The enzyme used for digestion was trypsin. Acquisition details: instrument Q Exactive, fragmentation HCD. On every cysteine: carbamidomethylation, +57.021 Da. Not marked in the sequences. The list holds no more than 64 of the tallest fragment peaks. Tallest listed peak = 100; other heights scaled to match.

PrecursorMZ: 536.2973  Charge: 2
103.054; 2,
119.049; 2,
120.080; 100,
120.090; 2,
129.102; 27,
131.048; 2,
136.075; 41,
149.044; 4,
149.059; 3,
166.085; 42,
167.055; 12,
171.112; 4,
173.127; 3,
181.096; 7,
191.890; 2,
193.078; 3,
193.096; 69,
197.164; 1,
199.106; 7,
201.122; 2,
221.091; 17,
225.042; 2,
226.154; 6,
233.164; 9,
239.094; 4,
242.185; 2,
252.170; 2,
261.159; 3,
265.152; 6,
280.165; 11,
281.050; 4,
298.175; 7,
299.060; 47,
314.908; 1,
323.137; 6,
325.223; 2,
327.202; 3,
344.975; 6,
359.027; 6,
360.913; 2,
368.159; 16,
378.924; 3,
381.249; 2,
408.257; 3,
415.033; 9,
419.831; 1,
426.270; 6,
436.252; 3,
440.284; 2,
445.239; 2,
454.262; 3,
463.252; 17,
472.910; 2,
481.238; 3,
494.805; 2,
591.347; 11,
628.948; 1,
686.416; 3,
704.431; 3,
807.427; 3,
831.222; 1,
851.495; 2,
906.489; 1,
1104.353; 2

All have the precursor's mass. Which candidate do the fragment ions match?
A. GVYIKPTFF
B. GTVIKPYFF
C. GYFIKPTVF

C
The number of matched b and y ions is 1 for A, 1 for B and 10 for C.

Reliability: near certain
Fragment annotation:
immonium F 120.080
a2 193.096
y1 166.085
immonium Y 136.075
b2 221.091
y4 463.252
b3 368.159
y5 591.347
PTV-H2O internal 280.165
FI-CO internal 233.164
PT internal 199.106
PT-H2O internal 181.096
PTV internal 298.175
KPTV internal 426.270
KP internal 226.154
y2 265.152
PT-CO internal 171.112
y6-H2O 686.416
FI internal 261.159
b7 807.427
y6 704.431
TV-CO internal 173.127
b4 481.238
KPT internal 327.202
TV internal 201.122
IK internal 242.185
y7 851.495
y4-H2O 445.239
IKPT internal 440.284